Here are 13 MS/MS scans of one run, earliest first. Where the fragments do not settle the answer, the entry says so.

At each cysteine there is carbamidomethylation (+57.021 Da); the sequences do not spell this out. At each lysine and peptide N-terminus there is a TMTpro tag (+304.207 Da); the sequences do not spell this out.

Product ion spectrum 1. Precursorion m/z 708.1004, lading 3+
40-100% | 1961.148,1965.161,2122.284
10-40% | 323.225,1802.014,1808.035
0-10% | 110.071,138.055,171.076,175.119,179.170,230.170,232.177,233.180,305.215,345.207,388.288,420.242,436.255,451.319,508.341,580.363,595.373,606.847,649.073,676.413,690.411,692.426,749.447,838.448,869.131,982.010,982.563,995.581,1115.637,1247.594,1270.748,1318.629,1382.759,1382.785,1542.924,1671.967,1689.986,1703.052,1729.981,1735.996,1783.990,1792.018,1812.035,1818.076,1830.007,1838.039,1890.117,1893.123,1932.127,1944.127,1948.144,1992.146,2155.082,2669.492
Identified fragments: y_1 +K 451.32, y_2 +E 580.36, y_4 +EE 838.45, y_5 +K 1270.75, y_6 +K 1703.05, b_1 +D 420.24, b_5 1542.92, b_6 +E 1671.97, precursor 2122.28, intact tag 305.22
First choice: DKKEEEK
ID confidence: 70%
Close rivals: DKEEKEK (prob. 20%)
Neutral mass: 2121.279 Da

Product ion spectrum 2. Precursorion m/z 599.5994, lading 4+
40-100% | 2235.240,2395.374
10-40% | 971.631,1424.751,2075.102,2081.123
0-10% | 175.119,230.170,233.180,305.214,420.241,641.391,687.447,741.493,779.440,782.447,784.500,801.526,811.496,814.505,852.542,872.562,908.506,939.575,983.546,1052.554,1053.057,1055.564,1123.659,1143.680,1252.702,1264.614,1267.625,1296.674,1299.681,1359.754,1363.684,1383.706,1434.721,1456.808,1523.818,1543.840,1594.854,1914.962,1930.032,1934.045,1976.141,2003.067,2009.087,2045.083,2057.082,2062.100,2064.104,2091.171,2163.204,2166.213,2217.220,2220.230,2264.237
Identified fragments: y_1 +R 175.12, y_4 +PPK 801.53, y_5 +A 872.56, y_6 +V 971.63, y_8 +GD 1143.68, y_10 +SE 1359.75, y_11 +P 1456.81, y_12 +S 1543.84, y_13 +K 1976.14, b_1 +D 420.24, b_2 +K 852.54, b_3 +S 939.58, b_5 +PS 1123.66, b_6 +E 1252.70, b_8 +GD 1424.75, b_9 +V 1523.82, b_10 +A 1594.85, y_3-NH3 687.45, y_4-NH3 784.50, precursor 2395.37, intact tag 305.21
First choice: DKSPSEGDVAPPKR
ID confidence: 99%
PTMs: only the fixed ones
Elemental formula: C86[13C]21H178N22[15N]6O32
Neutral mass: 2394.368 Da
Order taken from the database: G7-D8, P11-K13

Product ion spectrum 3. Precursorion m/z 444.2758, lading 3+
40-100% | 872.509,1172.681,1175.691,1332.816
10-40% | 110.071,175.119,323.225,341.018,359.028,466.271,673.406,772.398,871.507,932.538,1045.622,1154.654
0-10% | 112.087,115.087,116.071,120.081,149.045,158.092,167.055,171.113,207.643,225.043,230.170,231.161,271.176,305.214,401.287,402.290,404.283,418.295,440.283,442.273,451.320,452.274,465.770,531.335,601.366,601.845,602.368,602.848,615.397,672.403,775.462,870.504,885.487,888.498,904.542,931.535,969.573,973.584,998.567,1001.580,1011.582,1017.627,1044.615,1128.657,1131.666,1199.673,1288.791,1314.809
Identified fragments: y_1 +R 175.12, y_3 +LL 401.29, y_5 +AE 601.37, y_6 +A 672.40, y_8 +PT 870.50, b_1^2 +R 231.16, b_6^2 465.77, y_1-NH3 158.09, y_2-NH3 271.18, R-NH3 immonium 112.09, intact tag 305.21
First choice: RPTAAELLR
ID confidence: 90%
PTMs: only the fixed ones
Elemental formula: C52[13C]7H104N16[15N]2O16
Protein: Serine/threonine-protein kinase OSR1 (Oxsr1, A0A8I5ZNK2)
Protein's organism: Rattus norvegicus
Neutral mass: 1329.806 Da
Order taken from the database: P2-T3, A5-E6

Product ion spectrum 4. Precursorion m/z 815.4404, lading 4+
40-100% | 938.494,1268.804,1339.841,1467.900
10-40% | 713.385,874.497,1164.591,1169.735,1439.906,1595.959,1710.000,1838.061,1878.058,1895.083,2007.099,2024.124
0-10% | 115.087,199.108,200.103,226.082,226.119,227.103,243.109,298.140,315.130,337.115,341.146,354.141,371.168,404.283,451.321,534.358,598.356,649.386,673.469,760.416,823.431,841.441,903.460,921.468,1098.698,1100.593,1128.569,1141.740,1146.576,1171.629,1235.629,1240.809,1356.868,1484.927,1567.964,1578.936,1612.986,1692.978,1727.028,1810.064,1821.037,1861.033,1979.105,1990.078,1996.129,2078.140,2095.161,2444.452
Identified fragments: y_1 +K 451.32, y_2 +M(+15.99) 598.36, y_3 +D 713.39, y_4 +Q 841.44, y_5 +P 938.49, y_7 +PE 1164.59, y_8 +A 1235.63, b_1 +V 404.28, b_3 +LR 673.47, b_7 1098.70, b_8 +A 1169.74, b_9 +V 1268.80, b_10 +A 1339.84, b_11 +Q 1467.90, b_12 +Q 1595.96, b_13 +N 1710.00, b_14 +Q 1838.06, b_15 +G 1895.08, b_16 +E 2024.12, b_17 +A 2095.16, y_2-CH4SO 534.36, y_3-CH4SO 649.39, y_4-H2O 823.43, y_5-CH4SO 874.50, y_5-NH3 921.47, y_7-CH4SO 1100.59, y_7-H2O 1146.58, y_8-CH4SO 1171.63, b_12-NH3 1578.94, b_13-NH3 1692.98, b_14-NH3 1821.04, b_15-NH3 1878.06, b_16-NH3 2007.10, b_17-NH3 2078.14, a_8 1141.74, a_9 1240.81, a_11 1439.91, a_12 1567.96, a_14 1810.06, a_16 1996.13, int. PE-CO 199.11, int. AQ 200.10, int. PQ 226.12, int. PE 227.10, int. QN 243.11, int. EAP 298.14, int. QGE 315.13, int. PQD 341.15, int. QQN 371.17
First choice: VLRPQVTAVAQQNQGEAPEPQDM(+15.99)K
ID confidence: 99%
PTMs: oxidation on M23
Elemental formula: C127[13C]14H234N36[15N]4O45S
Neutral mass: 3257.732 Da
Order taken from the database: L2-R3, P4-T7, P18-E19

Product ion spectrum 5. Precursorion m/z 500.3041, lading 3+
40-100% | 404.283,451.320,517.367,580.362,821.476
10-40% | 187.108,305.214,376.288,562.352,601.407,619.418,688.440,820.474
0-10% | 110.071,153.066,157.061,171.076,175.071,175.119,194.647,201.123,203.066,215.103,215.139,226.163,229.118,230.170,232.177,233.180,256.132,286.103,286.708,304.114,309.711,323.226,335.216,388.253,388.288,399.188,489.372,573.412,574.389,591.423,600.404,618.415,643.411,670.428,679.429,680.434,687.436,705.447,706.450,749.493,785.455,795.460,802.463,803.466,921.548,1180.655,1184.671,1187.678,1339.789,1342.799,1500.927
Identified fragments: y_1 +K 451.32, y_1^2 226.16, y_2 +E 580.36, y_3 +V 679.43, b_1 +V 404.28, b_2 +L 517.37, b_3 +T 618.42, b_4 +S 705.45, b_5 +D 820.47, y_2-H2O 562.35, b_3-H2O 600.40, b_4-H2O 687.44, b_5-H2O 802.46, a_1 376.29, a_2 489.37, int. SD-CO 175.07, int. DV-CO 187.11, int. VE-CO 201.12, int. SD 203.07, int. DV 215.10, int. LT 215.14, int. VE 229.12, int. TSD-H2O 286.10, int. TSD 304.11, intact tag 305.21
First choice: VLTSDVEK
ID confidence: 99%
PTMs: only the fixed ones
Elemental formula: C54[13C]14H117N11[15N]4O21
Neutral mass: 1497.890 Da
Order taken from the database: none

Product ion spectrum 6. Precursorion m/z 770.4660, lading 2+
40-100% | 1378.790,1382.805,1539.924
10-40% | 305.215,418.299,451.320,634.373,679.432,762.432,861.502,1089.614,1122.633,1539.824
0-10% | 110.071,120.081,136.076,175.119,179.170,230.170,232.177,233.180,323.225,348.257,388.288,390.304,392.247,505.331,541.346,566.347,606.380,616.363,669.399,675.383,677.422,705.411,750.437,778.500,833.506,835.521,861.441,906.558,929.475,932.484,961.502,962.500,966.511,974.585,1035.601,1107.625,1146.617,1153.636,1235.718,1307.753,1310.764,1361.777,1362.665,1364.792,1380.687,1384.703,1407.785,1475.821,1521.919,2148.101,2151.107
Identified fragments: y_1 +K 451.32, y_2 +D 566.35, y_3 +L 679.43, y_4 +V 778.50, y_5 +G 835.52, y_6 +A 906.56, y_7 +E 1035.60, y_8 +S 1122.63, b_1 +L 418.30, b_2 +S 505.33, b_3 +E 634.37, b_4 +A 705.41, b_5 +G 762.43, b_6 +V 861.50, b_7 +L 974.59, b_8 +D 1089.61, b_3-H2O 616.36, a_1 390.30, a_3 606.38, a_6 833.51, precursor 1539.92, intact tag 305.22
First choice: LSEAGVLDK
ID confidence: 99%
PTMs: only the fixed ones
Elemental formula: C56[13C]14H120N12[15N]4O21
Protein: Isoform 2 of Glutamate receptor 4 (Gria4, P19493-2)
Protein's organism: Rattus norvegicus
Neutral mass: 1538.917 Da
Order taken from the database: none

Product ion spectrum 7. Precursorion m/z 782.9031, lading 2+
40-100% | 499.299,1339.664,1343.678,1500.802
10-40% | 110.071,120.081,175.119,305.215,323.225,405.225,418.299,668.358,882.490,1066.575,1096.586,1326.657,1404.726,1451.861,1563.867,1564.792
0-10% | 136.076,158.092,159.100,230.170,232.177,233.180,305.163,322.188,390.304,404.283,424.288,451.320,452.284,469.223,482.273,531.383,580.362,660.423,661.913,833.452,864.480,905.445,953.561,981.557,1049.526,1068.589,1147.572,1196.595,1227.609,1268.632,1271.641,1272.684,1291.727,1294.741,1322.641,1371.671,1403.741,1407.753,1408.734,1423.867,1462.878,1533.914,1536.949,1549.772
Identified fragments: y_1 +R 175.12, y_2 +F 322.19, y_3 +M(+15.99) 469.22, b_1 +F 452.28, b_3 +SE 668.36, b_5 +LT 882.49, b_6 +V 981.56, b_7 +D 1096.59, y_1-NH3 158.09, y_2-NH3 305.16, y_3-CH4SO 405.23, y_7-CH4SO 833.45, y_9-CH4SO 1049.53, b_5-H2O 864.48, a_1 424.29, a_6 953.56, a_7 1068.59, precursor 1564.79, F immonium 120.08, intact tag 305.22
First choice: FSELTVDM(+15.99)FR
ID confidence: 90%
PTMs: oxidation on M8
Elemental formula: C64[13C]7H110N14[15N]2O21S
Protein: Protein SCAI (Scai, A0A8I6GB80)
Protein's organism: Rattus norvegicus
Neutral mass: 1563.792 Da
Order taken from the database: S2-E3, L4-T5
Probable second peptide in the scan: LLESGFDPNIR (2+, m/z 782.94): y_4 499.30, b_2 531.38, b_3 660.42, y_8 905.45, b_7 1066.58, y_10 1147.57

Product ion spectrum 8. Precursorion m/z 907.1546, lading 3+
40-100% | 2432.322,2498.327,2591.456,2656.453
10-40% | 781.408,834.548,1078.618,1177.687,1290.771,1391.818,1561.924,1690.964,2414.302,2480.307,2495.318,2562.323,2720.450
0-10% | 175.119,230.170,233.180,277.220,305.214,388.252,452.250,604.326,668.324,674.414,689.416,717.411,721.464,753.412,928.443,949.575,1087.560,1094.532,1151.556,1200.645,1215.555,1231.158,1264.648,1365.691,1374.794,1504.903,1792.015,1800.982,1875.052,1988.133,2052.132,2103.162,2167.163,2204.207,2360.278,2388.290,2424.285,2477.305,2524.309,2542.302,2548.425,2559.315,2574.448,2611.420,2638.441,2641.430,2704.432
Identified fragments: y_1 +R 175.12, y_3 +NK 721.46, y_4 +I 834.55, y_5 +D 949.58, y_6 +E 1078.62, y_7 +V 1177.69, y_8 +I 1290.77, y_9 +T 1391.82, y_10 +I 1504.90, y_11 +G 1561.92, y_12 +E 1690.96, y_13 +T 1792.02, y_15 +IM(+15.99) 2052.13, y_16 +D 2167.16, b_1 +M(+15.99) 452.25, b_3 +TD 668.32, b_4 +I 781.41, b_5 +M(+15.99) 928.44, b_8 +TEG 1215.56, y_9-NH3 1374.79, y_14-CH4SO 1875.05, y_15-CH4SO 1988.13, y_16-CH4SO 2103.16, y_17-CH4SO 2204.21, b_3-CH4SO 604.33, b_4-CH4SO 717.41, b_7-CH4SO 1094.53, b_8-CH4SO 1151.56, b_10-CH4SO 1365.69, b_17-NH3^2 1264.65, a_4 753.41, intact tag 305.21
First choice: M(+15.99)TDIM(+15.99)TEGITIVEDINKR
ID confidence: 99%
PTMs: oxidation on M1 and oxidation on M5
Elemental formula: C103[13C]14H201N25[15N]4O39S2
Protein: Syntaxin-binding protein 1 (Stxbp1, P61765)
Protein's organism: Rattus norvegicus
Neutral mass: 2718.442 Da
Order taken from the database: N16-K17

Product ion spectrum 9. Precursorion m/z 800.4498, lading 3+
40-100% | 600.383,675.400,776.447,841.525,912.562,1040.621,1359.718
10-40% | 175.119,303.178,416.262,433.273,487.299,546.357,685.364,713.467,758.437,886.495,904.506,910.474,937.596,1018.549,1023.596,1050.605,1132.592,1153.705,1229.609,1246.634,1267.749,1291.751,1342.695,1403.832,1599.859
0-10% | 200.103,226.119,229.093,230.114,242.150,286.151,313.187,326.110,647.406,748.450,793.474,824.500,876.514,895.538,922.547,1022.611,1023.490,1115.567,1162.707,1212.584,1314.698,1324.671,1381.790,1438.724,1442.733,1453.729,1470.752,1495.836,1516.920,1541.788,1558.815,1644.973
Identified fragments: y_1 +R 175.12, y_2 +Q 303.18, y_3 +L 416.26, y_4 +A 487.30, y_5 +L 600.38, y_6 +I 713.47, y_7 +Q 841.53, y_8 +A 912.56, y_9 +Q 1040.62, y_10 +L 1153.71, y_11 +N 1267.75, y_12 +N 1381.79, y_13 +N 1495.84, b_1 +Q 433.27, b_2 +L 546.36, b_3 +E 675.40, b_4 +T 776.45, b_5 +Q 904.51, b_6 +N 1018.55, b_7 +N 1132.59, b_8 +N 1246.63, b_9 +L 1359.72, b_11 +QA 1558.82, y_2-NH3 286.15, y_7-NH3 824.50, y_8-NH3 895.54, y_9-NH3 1023.60, b_4-H2O 758.44, b_5-H2O 886.50, b_7-NH3 1115.57, b_8-NH3 1229.61, b_9-NH3 1342.70, b_10-NH3 1470.75, b_11-NH3 1541.79, a_3 647.41, a_4 748.45, a_5 876.51, int. QA 200.10, int. NN 229.09, int. TQ 230.11, int. LQ 242.15, int. LQA 313.19
First choice: QLETQNNNLQAQILALQR
ID confidence: 99%
PTMs: only the fixed ones
Elemental formula: C96[13C]7H176N30[15N]2O33
Protein: Coiled coil domain containing 88A (Ccdc88a, A0ABK0LW68)
Protein's organism: Rattus norvegicus
Neutral mass: 2398.328 Da
Order taken from the database: none

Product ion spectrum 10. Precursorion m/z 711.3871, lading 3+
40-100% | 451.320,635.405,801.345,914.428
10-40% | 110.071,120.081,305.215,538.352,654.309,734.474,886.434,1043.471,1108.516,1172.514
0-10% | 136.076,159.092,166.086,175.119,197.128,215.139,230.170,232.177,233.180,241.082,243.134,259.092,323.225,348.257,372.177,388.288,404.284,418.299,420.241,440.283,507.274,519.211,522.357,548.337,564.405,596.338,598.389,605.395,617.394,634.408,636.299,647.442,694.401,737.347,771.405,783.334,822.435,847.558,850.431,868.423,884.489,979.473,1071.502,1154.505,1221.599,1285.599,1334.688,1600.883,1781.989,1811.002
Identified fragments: y_1 +K 451.32, y_2 +S 538.35, y_3 +P 635.41, y_4 +V 734.47, y_5 +L 847.56, b_1 +D 420.24, b_2 +S 507.27, b_3 +M(+15.99) 654.31, b_4 +M(+15.99) 801.35, b_5 +I 914.43, b_6 +E 1043.47, b_7 +E 1172.51, b_8 +L 1285.60, y_3-H2O 617.39, b_3-H2O 636.30, b_4-CH4SO 737.35, b_4-H2O 783.33, b_5-CH4SO 850.43, b_6-CH4SO 979.47, b_7-CH4SO 1108.52, b_7-H2O 1154.51, b_8-CH4SO 1221.60, b_9-CH4SO 1334.69, a_5 886.43, int. VP 197.13, int. IE-CO 215.14, int. EE-H2O 241.08, int. IE 243.13, int. EE 259.09, int. IEE 372.18, int. M(+15.99)IEE 519.21, intact tag 305.22
First choice: DSM(+15.99)M(+15.99)IEELLVPSK
ID confidence: 99%
PTMs: oxidation on M3 and oxidation on M4
Elemental formula: C80[13C]14H160N16[15N]4O30S2
Neutral mass: 2131.139 Da
Order taken from the database: none

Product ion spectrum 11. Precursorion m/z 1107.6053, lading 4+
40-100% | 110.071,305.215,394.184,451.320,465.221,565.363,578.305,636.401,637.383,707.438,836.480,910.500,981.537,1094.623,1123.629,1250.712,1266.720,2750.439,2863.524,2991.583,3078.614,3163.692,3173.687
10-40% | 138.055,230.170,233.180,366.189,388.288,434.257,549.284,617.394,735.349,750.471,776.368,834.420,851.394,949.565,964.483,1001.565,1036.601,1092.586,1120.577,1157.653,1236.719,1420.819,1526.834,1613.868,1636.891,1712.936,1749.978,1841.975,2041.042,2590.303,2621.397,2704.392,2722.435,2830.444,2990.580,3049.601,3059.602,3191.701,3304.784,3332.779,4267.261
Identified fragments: y_1 +K 451.32, y_2 +N 565.36, y_3 +A 636.40, y_4 +A 707.44, y_5 +E 836.48, y_6 +L 949.57, y_7 +S 1036.60, y_8 +S 1123.63, y_9 +I 1236.72, b_1 +E 434.26, b_2 +D 549.28, b_4 +GE 735.35, b_5 +V 834.42, b_6 +K 1266.72, b_8 +PY 1526.83, b_9 +S 1613.87, b_10 +V 1712.94, b_11 +E 1841.98, b_15 2621.40, b_16 +E 2750.44, b_17 +L 2863.52, b_18 +Q 2991.58, b_19 +S 3078.61, b_20 +L 3191.70, b_21 +I 3304.78, b_20-H2O 3173.69, a_3 578.31, a_16 2722.44, a_20 3163.69, intact tag 305.22
First choice: EDGEVKPYSVEMSKEELQSLISSLEAANK
ID confidence: 99%
PTMs: only the fixed ones
Elemental formula: C169[13C]28H324N38[15N]8O64S
Protein: COMM domain containing 8 (Commd8, B0K015)
Protein's organism: Rattus norvegicus
Neutral mass: 4426.392 Da
Order taken from the database: G3-E4, P7-Y8, M12-E15

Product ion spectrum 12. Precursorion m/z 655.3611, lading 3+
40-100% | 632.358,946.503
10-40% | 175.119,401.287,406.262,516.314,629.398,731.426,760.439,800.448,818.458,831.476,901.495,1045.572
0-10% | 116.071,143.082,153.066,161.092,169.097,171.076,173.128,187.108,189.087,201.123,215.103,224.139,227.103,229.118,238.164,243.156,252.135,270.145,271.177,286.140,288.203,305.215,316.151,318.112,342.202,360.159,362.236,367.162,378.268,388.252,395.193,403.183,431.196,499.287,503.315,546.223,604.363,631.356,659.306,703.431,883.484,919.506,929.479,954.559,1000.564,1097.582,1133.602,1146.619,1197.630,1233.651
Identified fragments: y_1 +R 175.12, y_2 +I 288.20, y_3 +L 401.29, y_4 +D 516.31, y_5 +L 629.40, y_6 +M 760.44, y_7 +A 831.48, y_8 +D 946.50, y_9 +V 1045.57, y_10 +T 1146.62, y_11 +S 1233.65, b_1 +T 406.26, b_2 +P 503.32, b_3 +E 632.36, b_4 +V 731.43, b_5 +S 818.46, b_6 +T 919.51, b_8 +VD 1133.60, y_2-NH3 271.18, y_4-NH3 499.29, y_8-NH3 929.48, b_5-H2O 800.45, b_6-H2O 901.50, b_7-H2O 1000.56, a_1 378.27, a_3 604.36, a_4 703.43, int. ST-CO 161.09, int. VS-H2O 169.10, int. ST-H2O 171.08, int. TV-CO 173.13, int. VS 187.11, int. ST 189.09, int. TV 201.12, int. VD 215.10, int. PE 227.10, int. EV 229.12, int. VDA 286.14, int. EVS 316.15, int. DAM 318.11, int. LDL 342.20, int. MLD 360.16, int. STVD 403.18, int. DAML 431.20, intact tag 305.22
First choice: TPEVSTVDAMLDLIR
ID confidence: 99%
PTMs: only the fixed ones
Elemental formula: C79[13C]7H147N19[15N]2O28S
Protein: Excitatory amino acid transporter 3 (Slc1a1, P51907)
Protein's organism: Rattus norvegicus
Neutral mass: 1963.061 Da
Order taken from the database: none

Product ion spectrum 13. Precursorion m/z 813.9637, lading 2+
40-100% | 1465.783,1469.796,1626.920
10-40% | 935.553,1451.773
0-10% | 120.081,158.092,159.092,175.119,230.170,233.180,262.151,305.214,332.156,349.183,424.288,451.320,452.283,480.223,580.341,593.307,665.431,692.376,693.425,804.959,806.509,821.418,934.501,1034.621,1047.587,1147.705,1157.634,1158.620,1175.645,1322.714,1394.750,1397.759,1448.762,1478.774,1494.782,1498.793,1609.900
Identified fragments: y_1 +R 175.12, y_2 +S 262.15, y_3 +S 349.18, y_4 +M 480.22, y_5 +L 593.31, y_6 +V 692.38, y_7 +E 821.42, y_8 +I 934.50, y_9 +L 1047.59, y_10 +Q 1175.65, b_1 +F 452.28, b_2 +Q 580.34, b_3 +L 693.43, b_4 +I 806.51, b_5 +E 935.55, b_6 +V 1034.62, b_7 +L 1147.71, y_1-NH3 158.09, y_3-NH3 332.16, y_10-H2O 1157.63, y_10-NH3 1158.62, a_1 424.29, a_3 665.43, precursor-H2O^2 804.96, precursor 1626.92, F immonium 120.08, intact tag 305.21
First choice: FQLIEVLMSSR
ID confidence: 99%
PTMs: only the fixed ones
Elemental formula: C67[13C]7H124N16[15N]2O20S
Neutral mass: 1625.913 Da
Order taken from the database: none

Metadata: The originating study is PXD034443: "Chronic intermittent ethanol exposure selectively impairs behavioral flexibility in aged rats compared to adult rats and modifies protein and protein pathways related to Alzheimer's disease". Species of origin: Rattus norvegicus. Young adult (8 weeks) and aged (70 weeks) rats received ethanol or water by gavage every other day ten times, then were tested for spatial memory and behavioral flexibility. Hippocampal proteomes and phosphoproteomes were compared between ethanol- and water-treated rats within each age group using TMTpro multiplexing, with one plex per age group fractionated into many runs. Sample conditions: material: hippocampus; time: aged (70 weeks old at start); tmt mix: ethanol gavage and water gavage rats; fraction: 3. Proteolysis: trypsin. Acquisition instrument: Q Exactive HF.